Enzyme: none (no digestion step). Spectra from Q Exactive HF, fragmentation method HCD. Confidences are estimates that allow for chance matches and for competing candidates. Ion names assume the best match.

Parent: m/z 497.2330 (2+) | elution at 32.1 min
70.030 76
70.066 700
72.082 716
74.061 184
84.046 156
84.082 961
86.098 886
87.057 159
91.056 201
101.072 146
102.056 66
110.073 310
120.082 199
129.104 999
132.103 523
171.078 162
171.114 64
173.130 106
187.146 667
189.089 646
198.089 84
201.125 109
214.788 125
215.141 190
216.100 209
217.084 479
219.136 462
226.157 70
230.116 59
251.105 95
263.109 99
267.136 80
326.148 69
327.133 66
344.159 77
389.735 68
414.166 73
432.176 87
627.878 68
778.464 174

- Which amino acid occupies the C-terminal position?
  The residue is leucine or isoleucine (L/I).

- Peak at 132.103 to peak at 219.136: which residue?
  They sit 87.033 apart, and that matches serine (S) (residue mass 87.032).

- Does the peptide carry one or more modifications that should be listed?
  None to report.

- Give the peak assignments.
  86.098 L/I immonium | 189.089 a2 | 132.103 y1 | 217.084 b2 | 219.136 y2 | 74.061 T immonium | 87.057 N immonium | 84.046 E-H2O immonium | 101.072 Q immonium | 201.125 y2-H2O | 432.176 b4 | 344.159 int. NTQ | 414.166 b4-H2O | 326.148 int. NTQ-H2O | 102.056 E immonium

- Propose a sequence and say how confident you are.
  * SENTQNTSL, 99%

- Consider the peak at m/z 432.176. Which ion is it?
  What appears at m/z 432.176 is b4, namely the first 4 residues (SENT), charge 1+.

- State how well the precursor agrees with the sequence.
  m/z calculated: 497.2278. Resulting error: +10.4 ppm.

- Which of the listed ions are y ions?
  y1 and y2.